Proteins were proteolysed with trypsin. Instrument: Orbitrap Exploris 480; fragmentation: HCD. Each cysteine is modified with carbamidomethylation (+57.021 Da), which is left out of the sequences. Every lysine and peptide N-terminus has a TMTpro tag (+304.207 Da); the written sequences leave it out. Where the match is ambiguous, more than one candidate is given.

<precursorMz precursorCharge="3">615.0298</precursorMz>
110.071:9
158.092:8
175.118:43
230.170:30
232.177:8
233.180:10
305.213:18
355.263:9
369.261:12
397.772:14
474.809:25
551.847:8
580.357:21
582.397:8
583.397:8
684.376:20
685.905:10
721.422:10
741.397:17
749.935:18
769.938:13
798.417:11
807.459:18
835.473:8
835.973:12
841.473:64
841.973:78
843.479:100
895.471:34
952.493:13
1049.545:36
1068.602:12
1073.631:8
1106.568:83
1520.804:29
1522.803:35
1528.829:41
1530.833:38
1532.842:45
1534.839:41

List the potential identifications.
{"KGPGPGGPGGAGVAR": "near certain, 99%"}

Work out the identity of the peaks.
{"y1-NH3": 158.092, "y1": 175.118, "intact tag": 305.213, "b1^2": 369.261, "b2^2": 397.772, "b4^2": 474.809, "b6^2": 551.847, "b7^2": 580.357, "y8": 684.376, "b10^2": 685.905, "b11^2": 721.422, "y9": 741.397, "b12^2": 749.935, "y10": 798.417, "y11": 895.471, "y12": 952.493, "y13": 1049.545, "y14": 1106.568}

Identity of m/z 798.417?
The signal at m/z 798.417 is annotated y10: the last 10 residues (GGPGGAGVAR), charge 1+.

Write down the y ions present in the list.
y1, y8, y9, y10, y11, y12, y13 and y14.

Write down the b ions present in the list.
b1, b2, b4, b6, b7, b10, b11 and b12.

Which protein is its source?
Neurogranin (NRGN, Q92686), residues 54 to 68.